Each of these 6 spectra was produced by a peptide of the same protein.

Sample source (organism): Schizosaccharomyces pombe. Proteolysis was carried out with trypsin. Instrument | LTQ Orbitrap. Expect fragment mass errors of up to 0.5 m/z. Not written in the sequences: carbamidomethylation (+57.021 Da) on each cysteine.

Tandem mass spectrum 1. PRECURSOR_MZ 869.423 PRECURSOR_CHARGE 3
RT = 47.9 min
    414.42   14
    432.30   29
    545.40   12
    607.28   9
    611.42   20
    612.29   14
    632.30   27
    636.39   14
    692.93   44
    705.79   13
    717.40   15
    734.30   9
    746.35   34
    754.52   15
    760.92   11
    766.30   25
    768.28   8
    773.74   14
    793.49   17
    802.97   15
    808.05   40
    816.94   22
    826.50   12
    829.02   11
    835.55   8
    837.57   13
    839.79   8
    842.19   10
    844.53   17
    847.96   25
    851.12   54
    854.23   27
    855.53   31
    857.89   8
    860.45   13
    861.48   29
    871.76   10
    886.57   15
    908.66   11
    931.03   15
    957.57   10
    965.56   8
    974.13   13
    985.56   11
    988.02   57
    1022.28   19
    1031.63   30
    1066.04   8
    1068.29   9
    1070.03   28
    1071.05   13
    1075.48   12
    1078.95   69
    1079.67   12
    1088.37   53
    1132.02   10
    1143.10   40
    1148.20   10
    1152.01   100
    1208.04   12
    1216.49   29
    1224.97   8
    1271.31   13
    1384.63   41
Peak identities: 432.30 -> y3 +QER | 545.40 -> y4 +I | 632.30 -> y5 +S | 746.35 -> y6 +N | 861.48 -> y7 +D | 1075.48 -> y9 +TL | 768.28 -> y13²⁺ | 1070.03 -> y20²⁺ | 636.39 -> b13²⁺ | 1384.63 -> b14 +I | 692.93 -> b14²⁺ | 766.30 -> b15²⁺ +F | 816.94 -> b16²⁺ +T | 931.03 -> b18²⁺ +LD | 988.02 -> b19²⁺ +N | 1031.63 -> b20²⁺ +S | 1088.37 -> b21²⁺ +I | 1152.01 -> b22²⁺ +Q | 1216.49 -> b23²⁺ +E | 808.05 -> b16-H2O²⁺ | 1078.95 -> b21-H2O²⁺ | 1143.10 -> b22-H2O²⁺
Sequence: HGICGSASSLTEAIFTLDNSIQER [high, 99%]

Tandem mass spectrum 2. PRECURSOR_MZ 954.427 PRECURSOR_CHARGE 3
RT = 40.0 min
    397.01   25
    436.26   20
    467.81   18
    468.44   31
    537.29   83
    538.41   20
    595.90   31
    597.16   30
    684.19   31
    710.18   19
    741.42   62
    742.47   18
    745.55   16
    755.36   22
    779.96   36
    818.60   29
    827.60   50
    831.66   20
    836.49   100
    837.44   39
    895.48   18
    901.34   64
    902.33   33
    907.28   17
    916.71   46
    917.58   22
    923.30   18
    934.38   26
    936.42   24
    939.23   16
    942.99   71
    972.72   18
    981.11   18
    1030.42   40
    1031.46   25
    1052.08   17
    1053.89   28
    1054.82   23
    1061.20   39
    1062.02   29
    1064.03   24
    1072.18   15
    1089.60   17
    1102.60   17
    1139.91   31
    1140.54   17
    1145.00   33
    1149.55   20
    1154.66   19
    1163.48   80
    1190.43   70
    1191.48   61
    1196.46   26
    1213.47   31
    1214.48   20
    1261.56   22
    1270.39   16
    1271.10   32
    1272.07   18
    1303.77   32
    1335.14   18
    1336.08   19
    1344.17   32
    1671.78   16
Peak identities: 436.26 -> y3 +NFR | 537.29 -> y4 +T | 684.19 -> y5 +F | 741.42 -> y6 +G | 901.34 -> y7 +C | 1030.42 -> y8 +E | 1190.43 -> y9 +C | 595.90 -> y9²⁺ | 745.55 -> y11²⁺ +WL | 831.66 -> y13²⁺ +GD | 895.48 -> y14²⁺ +Q | 1053.89 -> y17²⁺ +TTD | 755.36 -> b7 | 779.96 -> b14²⁺ | 1671.78 -> b15 +L | 836.49 -> b15²⁺ | 916.71 -> b16²⁺ +C | 981.11 -> b17²⁺ +E | 1061.20 -> b18²⁺ +C | 1089.60 -> b19²⁺ +G | 1163.48 -> b20²⁺ +F | 1213.47 -> b21²⁺ +T | 1270.39 -> b22²⁺ +N | 1344.17 -> b23²⁺ +F | 827.60 -> b15-H2O²⁺ | 1052.08 -> b18-H2O²⁺ | 1261.56 -> b22-H2O²⁺ | 1335.14 -> b23-H2O²⁺ | 538.41 -> y4 iso1 | 742.47 -> y6 iso1 | 902.33 -> y7 iso1 | 1031.46 -> y8 iso1 | 1191.48 -> y9 iso1
Sequence: EVSRPSVTTDQGDWLCECGFTNFR [high, 99%]

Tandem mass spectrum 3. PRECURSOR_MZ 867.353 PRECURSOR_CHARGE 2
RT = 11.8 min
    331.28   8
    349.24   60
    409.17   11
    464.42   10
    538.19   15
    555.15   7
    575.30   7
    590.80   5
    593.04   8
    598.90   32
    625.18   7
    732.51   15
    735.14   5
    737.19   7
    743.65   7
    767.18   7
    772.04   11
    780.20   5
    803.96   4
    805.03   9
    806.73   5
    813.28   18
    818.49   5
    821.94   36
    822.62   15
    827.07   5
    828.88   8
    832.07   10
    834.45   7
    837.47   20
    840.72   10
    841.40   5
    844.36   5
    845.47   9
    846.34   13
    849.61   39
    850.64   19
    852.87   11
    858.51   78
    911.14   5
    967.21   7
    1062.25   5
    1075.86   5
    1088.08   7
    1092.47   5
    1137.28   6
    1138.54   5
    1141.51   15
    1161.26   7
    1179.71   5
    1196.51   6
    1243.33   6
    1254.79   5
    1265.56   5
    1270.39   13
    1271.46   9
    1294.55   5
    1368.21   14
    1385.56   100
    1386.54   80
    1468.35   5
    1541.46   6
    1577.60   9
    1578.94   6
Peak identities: 349.24 -> y3 +SSR | 464.42 -> y4 +D | 1196.51 -> y10 | 598.90 -> y10²⁺ | 409.17 -> b3 +(-17.03)-QHC | 538.19 -> b4 +E | 625.18 -> b5 +S | 1141.51 -> b9 | 1270.39 -> b10 +E | 1385.56 -> b11 +D | 331.28 -> y3-H2O | 575.30 -> y5-H2O | 845.47 -> y7-NH3 | 1092.47 -> y9-NH3 | 767.18 -> b6-H2O | 858.51 -> precursor-H2O²⁺ | 1271.46 -> b10 iso1 | 1386.54 -> b11 iso1
Sequence: (-17.03)-QHCESCSIREDSSR [high, 99%]

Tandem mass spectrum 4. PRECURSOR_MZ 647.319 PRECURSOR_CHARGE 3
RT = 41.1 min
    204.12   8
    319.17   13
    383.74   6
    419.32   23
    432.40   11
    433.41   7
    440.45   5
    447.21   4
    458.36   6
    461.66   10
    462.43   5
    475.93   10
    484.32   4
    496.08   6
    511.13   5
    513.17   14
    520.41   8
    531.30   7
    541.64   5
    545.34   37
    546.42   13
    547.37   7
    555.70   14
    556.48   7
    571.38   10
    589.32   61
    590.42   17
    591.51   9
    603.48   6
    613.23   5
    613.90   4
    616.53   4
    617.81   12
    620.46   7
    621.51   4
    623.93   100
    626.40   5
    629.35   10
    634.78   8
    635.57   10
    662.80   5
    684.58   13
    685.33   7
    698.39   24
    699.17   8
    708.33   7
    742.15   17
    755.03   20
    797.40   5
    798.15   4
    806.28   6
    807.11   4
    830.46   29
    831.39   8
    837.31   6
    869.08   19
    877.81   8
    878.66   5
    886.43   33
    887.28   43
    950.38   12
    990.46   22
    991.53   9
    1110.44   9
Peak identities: 204.12 -> y2 +GK | 319.17 -> y3 +D | 432.40 -> y4 +L | 545.34 -> y5 +I | 830.46 -> y7 +WV | 990.46 -> y8 +C | 742.15 -> y12²⁺ | 886.43 -> y14²⁺ +CE | 623.93 -> y15³⁺ +P | 458.36 -> b4 | 571.38 -> b5 +I | 708.33 -> b6 +H | 837.31 -> b7 +E | 419.32 -> b7²⁺ | 950.38 -> b8 +I | 475.93 -> b8²⁺ | 1110.44 -> b9 +C | 555.70 -> b9²⁺ | 698.39 -> b11²⁺ +WV | 755.03 -> b12²⁺ +I | 869.08 -> b14²⁺ +LD | 626.40 -> y6-H2O | 546.42 -> y5 iso1 | 831.39 -> y7 iso1 | 991.53 -> y8 iso1
Sequence: APCEIHEICWVILDGK [high, 99%]

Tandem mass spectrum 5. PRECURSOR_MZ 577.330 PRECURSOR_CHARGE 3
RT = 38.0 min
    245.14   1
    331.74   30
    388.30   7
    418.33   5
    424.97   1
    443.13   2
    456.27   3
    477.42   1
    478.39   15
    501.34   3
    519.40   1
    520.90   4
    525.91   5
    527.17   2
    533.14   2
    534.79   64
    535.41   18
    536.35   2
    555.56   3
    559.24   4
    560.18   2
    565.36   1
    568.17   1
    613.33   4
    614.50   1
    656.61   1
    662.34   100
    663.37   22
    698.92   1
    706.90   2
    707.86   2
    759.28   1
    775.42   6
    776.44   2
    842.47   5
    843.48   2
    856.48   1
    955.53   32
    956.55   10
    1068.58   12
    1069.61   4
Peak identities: 418.33 -> y4 | 662.34 -> y6 +PF | 331.74 -> y6²⁺ | 775.42 -> y7 +I | 388.30 -> y7²⁺ | 501.34 -> y9²⁺ +IL | 456.27 -> b4 | 842.47 -> b8 | 955.53 -> b9 +L | 478.39 -> b9²⁺ | 1068.58 -> b10 +I | 534.79 -> b10²⁺ | 525.91 -> b10-H2O²⁺ | 663.37 -> y6 iso1 | 776.44 -> y7 iso1 | 843.48 -> b8 iso1 | 956.55 -> b9 iso1 | 1069.61 -> b10 iso1
Sequence: VLDKASDILIPFPSSK [high, 99%]

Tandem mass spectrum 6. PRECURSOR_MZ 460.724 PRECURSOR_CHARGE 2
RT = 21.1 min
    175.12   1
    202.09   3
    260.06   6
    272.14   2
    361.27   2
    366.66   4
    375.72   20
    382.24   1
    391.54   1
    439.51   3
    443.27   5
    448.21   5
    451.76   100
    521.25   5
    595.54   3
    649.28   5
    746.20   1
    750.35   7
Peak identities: 175.12 -> y1 +R | 361.27 -> y2 +W | 521.25 -> y3 +C | 649.28 -> y4 +Q | 750.35 -> y5 +T | 375.72 -> y5²⁺ | 272.14 -> b3 +GLT | 366.66 -> y5-H2O²⁺ | 382.24 -> b4-H2O | 451.76 -> precursor-H2O²⁺
Sequence: GLTQCWR [high, 99%]

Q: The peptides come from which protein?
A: RNA-binding protein involved in heterochromatin assembly dri1 (dri1, O13801).

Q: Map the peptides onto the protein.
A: APCEIHEICWVILDGK (29-44), QHCESCSIREDSSR (49-62), HGICGSASSLTEAIFTLDNSIQER (63-86), GLTQCWR (186-192), VLDKASDILIPFPSSK (316-331), EVSRPSVTTDQGDWLCECGFTNFR (543-566).

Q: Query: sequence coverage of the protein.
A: 101 of its 596 residues (17%).